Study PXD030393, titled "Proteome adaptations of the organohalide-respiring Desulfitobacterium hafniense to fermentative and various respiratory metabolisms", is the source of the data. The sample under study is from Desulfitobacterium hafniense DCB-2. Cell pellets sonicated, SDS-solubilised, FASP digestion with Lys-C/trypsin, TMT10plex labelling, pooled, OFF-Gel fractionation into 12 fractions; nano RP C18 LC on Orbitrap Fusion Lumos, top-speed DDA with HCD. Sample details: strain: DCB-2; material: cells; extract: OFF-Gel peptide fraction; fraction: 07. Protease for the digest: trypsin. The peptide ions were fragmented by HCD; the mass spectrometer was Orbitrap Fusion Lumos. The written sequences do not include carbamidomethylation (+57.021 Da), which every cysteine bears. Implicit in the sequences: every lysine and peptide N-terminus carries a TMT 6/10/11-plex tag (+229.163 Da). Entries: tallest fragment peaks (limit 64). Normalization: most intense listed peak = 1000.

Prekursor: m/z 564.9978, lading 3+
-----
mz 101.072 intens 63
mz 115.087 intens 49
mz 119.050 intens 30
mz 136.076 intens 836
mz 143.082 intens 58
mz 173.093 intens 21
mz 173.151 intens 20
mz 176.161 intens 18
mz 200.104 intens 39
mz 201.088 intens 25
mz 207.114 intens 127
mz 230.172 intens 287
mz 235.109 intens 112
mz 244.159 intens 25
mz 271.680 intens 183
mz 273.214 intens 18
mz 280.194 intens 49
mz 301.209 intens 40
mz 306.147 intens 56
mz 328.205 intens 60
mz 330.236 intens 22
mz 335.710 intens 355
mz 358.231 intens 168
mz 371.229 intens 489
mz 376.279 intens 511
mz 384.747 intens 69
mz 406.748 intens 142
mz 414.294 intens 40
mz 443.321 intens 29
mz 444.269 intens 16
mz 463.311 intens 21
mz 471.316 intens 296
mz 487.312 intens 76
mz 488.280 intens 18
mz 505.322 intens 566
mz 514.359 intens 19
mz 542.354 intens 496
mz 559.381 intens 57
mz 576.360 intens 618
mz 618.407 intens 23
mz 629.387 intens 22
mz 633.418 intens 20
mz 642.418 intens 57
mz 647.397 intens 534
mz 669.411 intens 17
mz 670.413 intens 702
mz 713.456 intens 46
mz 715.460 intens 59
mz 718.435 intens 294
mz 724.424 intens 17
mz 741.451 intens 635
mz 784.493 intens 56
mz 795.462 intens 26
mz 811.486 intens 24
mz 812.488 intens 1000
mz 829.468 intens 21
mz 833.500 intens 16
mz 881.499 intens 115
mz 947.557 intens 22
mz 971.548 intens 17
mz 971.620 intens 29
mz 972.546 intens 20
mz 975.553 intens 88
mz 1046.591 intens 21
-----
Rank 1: QLAQAAYAAAEK
Certainty: 99%
PTMs: only the fixed ones | Elemental formula: C70[13C]8H127N17[15N]2O22 | Calculated monoisotopic mass: 1691.9612 Da | Error: +6.1 ppm | Matched intensity: 81% | Cleavages seen: 11 of 11 | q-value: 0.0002 | Protein: FMN-binding domain protein (Dhaf_3775, B8FRN1) | Protein positions: 137-148 | Taxon: Desulfitobacterium hafniense | Residues whose order the peaks leave open: none
Labelled peaks:
-----
mz 101.072 intens 63 immonium Q
mz 115.087 intens 49 internal AA-CO
mz 119.050 intens 30 ?
mz 136.076 intens 836 immonium Y
mz 143.082 intens 58 internal AA
mz 173.093 intens 21 internal AE-CO
mz 173.151 intens 20 ?
mz 176.161 intens 18 ?
mz 200.104 intens 39 internal AQ
mz 201.088 intens 25 internal AE
mz 207.114 intens 127 internal AY-CO
mz 230.172 intens 287 cleaved tag
mz 235.109 intens 112 internal AY
mz 244.159 intens 25 y2-H2O^2
mz 271.680 intens 183 ?
mz 273.214 intens 18 ?
mz 280.194 intens 49 ?
mz 301.209 intens 40 ?
mz 306.147 intens 56 internal AAY
mz 328.205 intens 60 ?
mz 330.236 intens 22 a1
mz 335.710 intens 355 ?
mz 358.231 intens 168 b1
mz 371.229 intens 489 ?
mz 376.279 intens 511 y1
mz 384.747 intens 69 ?
mz 406.748 intens 142 ?
mz 414.294 intens 40 ?
mz 443.321 intens 29 a2
mz 444.269 intens 16 ?
mz 463.311 intens 21 ?
mz 471.316 intens 296 b2
mz 487.312 intens 76 y2-H2O
mz 488.280 intens 18 ?
mz 505.322 intens 566 y2
mz 514.359 intens 19 a3
mz 542.354 intens 496 b3
mz 559.381 intens 57 ?
mz 576.360 intens 618 y3
mz 618.407 intens 23 ?
mz 629.387 intens 22 y4-H2O
mz 633.418 intens 20 ?
mz 642.418 intens 57 a4
mz 647.397 intens 534 y4
mz 669.411 intens 17 ?
mz 670.413 intens 702 b4
mz 713.456 intens 46 a5
mz 715.460 intens 59 ?
mz 718.435 intens 294 y5
mz 724.424 intens 17 b5-NH3
mz 741.451 intens 635 b5
mz 784.493 intens 56 a6
mz 795.462 intens 26 b6-NH3
mz 811.486 intens 24 ?
mz 812.488 intens 1000 b6
mz 829.468 intens 21 ?
mz 833.500 intens 16 ?
mz 881.499 intens 115 y6
mz 947.557 intens 22 a7
mz 971.548 intens 17 ?
mz 971.620 intens 29 ?
mz 972.546 intens 20 ?
mz 975.553 intens 88 b7
mz 1046.591 intens 21 b8
-----